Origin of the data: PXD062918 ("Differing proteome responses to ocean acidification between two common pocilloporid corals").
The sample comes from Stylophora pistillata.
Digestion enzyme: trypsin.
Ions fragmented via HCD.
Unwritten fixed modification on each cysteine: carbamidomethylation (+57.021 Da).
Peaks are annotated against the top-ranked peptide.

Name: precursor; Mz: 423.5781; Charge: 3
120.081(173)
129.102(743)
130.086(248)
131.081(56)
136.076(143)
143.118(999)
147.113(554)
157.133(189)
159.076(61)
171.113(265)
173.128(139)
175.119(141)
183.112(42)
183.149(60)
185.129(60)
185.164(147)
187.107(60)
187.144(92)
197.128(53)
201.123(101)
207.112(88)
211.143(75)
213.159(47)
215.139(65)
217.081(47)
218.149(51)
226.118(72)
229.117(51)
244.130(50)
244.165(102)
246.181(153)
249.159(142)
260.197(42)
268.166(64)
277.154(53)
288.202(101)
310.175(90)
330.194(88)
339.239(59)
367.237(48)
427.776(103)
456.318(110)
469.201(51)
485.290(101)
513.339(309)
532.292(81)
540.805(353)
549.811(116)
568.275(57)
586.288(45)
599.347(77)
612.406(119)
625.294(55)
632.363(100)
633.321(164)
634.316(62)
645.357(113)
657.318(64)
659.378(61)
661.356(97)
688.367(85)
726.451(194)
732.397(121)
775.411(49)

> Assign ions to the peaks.
y_1-H2O 129.102, y_1-NH3 130.086, a_2 143.118, y_1 147.113, b_2 171.113, internal PL-CO 183.149, internal LV-CO 185.164, internal VE-CO 201.123, internal PL 211.143, internal LV 213.159, internal VE 229.117, internal DK 244.130, y_2 246.181, internal GPL 268.166, y_8(2+) 427.776, y_4 456.318, y_9(2+) 485.290, y_5 513.339, y_10-H2O(2+) 540.805, y_10(2+) 549.811, y_11(2+) 599.347, y_6 612.406, b_6 657.318, y_7 726.451

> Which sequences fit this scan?
AVEDKNVGPLVK, probability 0.99

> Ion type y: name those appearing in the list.
y1, y2, y4, y5, y6, y7, y8, y9, y10 and y11.

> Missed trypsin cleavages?
1, on the C-terminal side of K5.

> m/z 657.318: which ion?
Peak m/z 657.318 -> b_6: the first 6 residues (AVEDKN), charge 1+.